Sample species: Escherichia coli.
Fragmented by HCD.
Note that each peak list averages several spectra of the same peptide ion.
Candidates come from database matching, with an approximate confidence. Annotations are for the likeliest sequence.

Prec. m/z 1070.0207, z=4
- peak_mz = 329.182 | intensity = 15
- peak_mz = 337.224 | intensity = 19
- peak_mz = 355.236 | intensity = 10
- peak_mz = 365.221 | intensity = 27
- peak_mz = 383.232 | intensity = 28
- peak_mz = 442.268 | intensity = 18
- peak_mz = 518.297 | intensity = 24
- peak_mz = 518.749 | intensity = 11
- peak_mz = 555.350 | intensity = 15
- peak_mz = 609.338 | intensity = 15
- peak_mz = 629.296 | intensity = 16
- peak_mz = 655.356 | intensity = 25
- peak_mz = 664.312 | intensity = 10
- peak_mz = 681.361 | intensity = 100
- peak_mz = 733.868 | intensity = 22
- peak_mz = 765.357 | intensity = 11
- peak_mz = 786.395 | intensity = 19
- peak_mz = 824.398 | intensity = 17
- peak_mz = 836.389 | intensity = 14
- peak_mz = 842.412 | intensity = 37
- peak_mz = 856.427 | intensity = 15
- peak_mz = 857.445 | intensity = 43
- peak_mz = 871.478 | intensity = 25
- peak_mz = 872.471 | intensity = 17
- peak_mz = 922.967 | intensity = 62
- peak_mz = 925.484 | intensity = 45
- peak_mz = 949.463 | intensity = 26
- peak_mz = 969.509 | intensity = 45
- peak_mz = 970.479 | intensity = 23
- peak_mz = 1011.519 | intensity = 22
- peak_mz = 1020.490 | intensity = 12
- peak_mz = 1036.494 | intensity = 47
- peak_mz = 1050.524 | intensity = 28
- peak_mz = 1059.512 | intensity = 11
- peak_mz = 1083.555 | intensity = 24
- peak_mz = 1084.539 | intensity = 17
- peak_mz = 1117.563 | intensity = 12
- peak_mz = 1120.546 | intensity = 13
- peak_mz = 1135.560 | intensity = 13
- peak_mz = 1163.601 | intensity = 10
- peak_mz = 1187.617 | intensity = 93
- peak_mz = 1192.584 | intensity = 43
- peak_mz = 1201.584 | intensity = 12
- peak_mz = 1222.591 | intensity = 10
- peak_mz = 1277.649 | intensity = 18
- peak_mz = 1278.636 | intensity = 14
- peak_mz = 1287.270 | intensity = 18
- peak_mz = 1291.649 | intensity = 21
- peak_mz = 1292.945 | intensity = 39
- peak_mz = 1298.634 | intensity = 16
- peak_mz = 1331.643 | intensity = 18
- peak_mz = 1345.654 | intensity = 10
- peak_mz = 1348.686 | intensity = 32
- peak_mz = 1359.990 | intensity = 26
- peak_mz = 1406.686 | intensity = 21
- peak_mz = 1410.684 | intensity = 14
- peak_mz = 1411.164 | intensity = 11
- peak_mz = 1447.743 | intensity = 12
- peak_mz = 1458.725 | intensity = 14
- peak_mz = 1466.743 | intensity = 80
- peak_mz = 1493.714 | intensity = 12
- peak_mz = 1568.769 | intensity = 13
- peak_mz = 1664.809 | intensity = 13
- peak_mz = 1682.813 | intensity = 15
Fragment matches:
m/z 1466.74: y28²⁺
m/z 1036.49: y9
m/z 1192.58: y11
m/z 1292.95: y35³⁺
m/z 383.23: b4-H2O
m/z 949.46: y8
m/z 655.36: y6
m/z 518.30: y5
m/z 1406.69: y13
m/z 1291.65: y12
m/z 786.40: y7
m/z 1084.54: y20²⁺
m/z 1298.63: b23-H2O²⁺
m/z 329.18: internal-LSAG
m/z 1458.73: b12
m/z 1135.56: y10
m/z 1664.81: b31²⁺
m/z 1120.55: b20-NH3²⁺
m/z 1117.56: y10-H2O
m/z 1493.71: b27²⁺
m/z 1201.58: y22²⁺
m/z 518.75: y9²⁺
m/z 1345.65: b11
Possible identities:
#1 SISIPDQDRFWLSAGTTYAFNKDASVDVGVSYMHGQSVK (probable)
PTMs: none; Elemental formula: C190H286N50O61S; Theoretical neutral mass: 4276.0535 Da; Explained intensity: 35%; Bonds covered: 14 of 38; Protein match: Long-chain fatty acid transport protein (fadL, P10384); Protein positions: 383-421; Organism: Escherichia coli